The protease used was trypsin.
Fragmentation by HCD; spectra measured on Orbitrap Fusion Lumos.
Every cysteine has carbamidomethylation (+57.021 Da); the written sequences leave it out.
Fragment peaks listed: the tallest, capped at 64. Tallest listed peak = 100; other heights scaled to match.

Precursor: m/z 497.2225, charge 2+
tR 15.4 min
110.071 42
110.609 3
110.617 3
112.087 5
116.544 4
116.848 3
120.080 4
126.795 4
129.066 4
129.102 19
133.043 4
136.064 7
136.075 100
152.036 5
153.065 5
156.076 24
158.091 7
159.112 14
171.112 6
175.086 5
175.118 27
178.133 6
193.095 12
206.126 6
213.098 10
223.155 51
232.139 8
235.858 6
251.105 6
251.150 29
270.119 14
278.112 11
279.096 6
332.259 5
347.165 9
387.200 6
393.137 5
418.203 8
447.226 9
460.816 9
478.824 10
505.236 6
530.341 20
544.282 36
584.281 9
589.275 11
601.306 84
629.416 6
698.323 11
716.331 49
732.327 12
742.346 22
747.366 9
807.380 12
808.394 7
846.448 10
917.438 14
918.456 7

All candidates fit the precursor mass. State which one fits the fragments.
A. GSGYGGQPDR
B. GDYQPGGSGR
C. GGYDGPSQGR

Answer: C
Series b and y, matched ions: 2 for A, 2 for B and 8 for C.

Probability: 99%
Matched peaks: y1 175.118 | y2 232.139 | y4 447.226 | y5 544.282 | y6 601.306 | y7 716.331 | b3 278.112 | b4 393.137 | y1-NH3 158.091 | y6-NH3 584.281 | y7-H2O 698.323 | internal YD 279.096 | imm. R-NH3 112.087 | imm. Y 136.075